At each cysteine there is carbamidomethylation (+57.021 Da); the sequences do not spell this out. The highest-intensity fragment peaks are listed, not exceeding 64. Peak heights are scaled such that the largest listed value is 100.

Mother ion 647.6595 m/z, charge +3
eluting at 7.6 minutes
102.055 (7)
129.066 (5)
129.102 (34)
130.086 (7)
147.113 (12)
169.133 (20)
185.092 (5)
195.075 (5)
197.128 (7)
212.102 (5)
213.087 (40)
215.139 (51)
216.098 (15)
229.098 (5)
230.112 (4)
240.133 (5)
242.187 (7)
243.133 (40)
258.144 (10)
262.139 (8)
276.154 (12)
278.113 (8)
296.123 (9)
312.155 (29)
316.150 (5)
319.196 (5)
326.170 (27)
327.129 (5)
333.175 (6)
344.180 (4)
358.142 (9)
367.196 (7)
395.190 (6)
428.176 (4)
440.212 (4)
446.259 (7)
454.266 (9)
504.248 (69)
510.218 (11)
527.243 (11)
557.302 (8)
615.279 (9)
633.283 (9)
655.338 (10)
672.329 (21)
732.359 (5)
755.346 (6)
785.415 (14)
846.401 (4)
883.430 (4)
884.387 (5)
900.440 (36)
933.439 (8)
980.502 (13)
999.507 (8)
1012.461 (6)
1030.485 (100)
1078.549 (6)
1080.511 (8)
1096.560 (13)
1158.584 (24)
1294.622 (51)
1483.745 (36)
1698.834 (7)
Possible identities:
  LETNPDIKPSNVEPMEK	confident
Modifications: none
Molecular formula: C83H137N21O30S
Precursor mass error: +0.3 ppm
Explained intensity: 62%
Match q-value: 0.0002
Precursor neutral mass: 1939.957 Da
Explained peaks: imm. E at 102.055, y(1)-H2O at 129.102, y(1)-NH3 at 130.086, y(1) at 147.113, int PS at 185.092, int NP at 212.102, int PD at 213.087, a(2) at 215.139, int TN at 216.098, int PM at 229.098, int IK at 242.187, b(2) at 243.133, y(2)-H2O at 258.144, y(2) at 276.154, b(3)-H2O at 326.170, int NPD at 327.129, b(3) at 344.180, int EPM at 358.142, int TNPD at 428.176, b(4)-H2O at 440.212, int PDIK at 454.266, y(4) at 504.248, int PSNVE at 527.243, y(5)-H2O at 615.279, y(6) at 732.359, y(7) at 846.401, y(8) at 933.439, y(9) at 1030.485, b(10)-NH3 at 1078.549, y(10) at 1158.584, y(13) at 1483.745, y(15) at 1698.834

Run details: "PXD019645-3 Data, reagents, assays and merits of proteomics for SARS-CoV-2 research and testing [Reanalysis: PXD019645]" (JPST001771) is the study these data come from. The sample: material: cells. Enzymatic digestion was performed using trypsin. For these measurements the instrument was Orbitrap Fusion Lumos.